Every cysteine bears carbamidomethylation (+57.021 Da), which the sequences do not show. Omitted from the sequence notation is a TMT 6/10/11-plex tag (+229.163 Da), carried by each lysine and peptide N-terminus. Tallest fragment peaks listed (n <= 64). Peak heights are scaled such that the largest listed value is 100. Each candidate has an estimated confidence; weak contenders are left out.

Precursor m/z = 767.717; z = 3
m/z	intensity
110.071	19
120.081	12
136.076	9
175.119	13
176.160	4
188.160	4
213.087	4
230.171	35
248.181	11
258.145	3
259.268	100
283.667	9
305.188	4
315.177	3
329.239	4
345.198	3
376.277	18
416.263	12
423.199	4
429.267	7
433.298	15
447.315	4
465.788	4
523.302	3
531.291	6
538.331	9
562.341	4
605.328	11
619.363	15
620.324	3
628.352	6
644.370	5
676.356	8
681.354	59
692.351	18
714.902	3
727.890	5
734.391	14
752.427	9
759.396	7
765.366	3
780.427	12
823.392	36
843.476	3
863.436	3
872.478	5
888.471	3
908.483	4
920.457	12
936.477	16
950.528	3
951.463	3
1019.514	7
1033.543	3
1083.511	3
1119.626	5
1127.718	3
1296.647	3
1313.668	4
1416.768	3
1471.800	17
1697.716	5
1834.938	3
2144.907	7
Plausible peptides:
- VTM(+15.99)DMIM(+15.99)VSLGENGEGK [80%]
- VTMDM(+15.99)IM(+15.99)VSLGENGEGK [10%]
Source protein: Alanine racemase 2 (alr2, P94494)
Position in protein: 318-334
Measured neutral mass: 2300.129 Da
Explained peaks for the first candidate:
230.171 cleaved tag
258.145 internal SLG
329.239 b1
376.277 y1
433.298 y2
562.341 y3
619.363 y4
628.352 b4-CH4SO
692.351 b4
759.396 b5-CH4SO
823.392 b5
872.478 b6-CH4SO
908.483 a6
936.477 b6
1019.514 b7-CH4SO
1083.511 b7

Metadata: organism=Bacillus subtilis PY79. Spores lysed in 8 M urea, reduced with TCEP, alkylated with chloroacetamide, digested with LysC and trypsin, C18 desalted, TMT10plex labelled, high-pH reversed-phase fractionated into 8 fractions; nano-UPLC C18 with Orbitrap Fusion Lumos HCD data-dependent acquisition. The sample: strain: PY79; material: mature spores; extract: high pH reversed-phase peptide fraction; fraction: 3. The protein sample was treated with trypsin for digestion.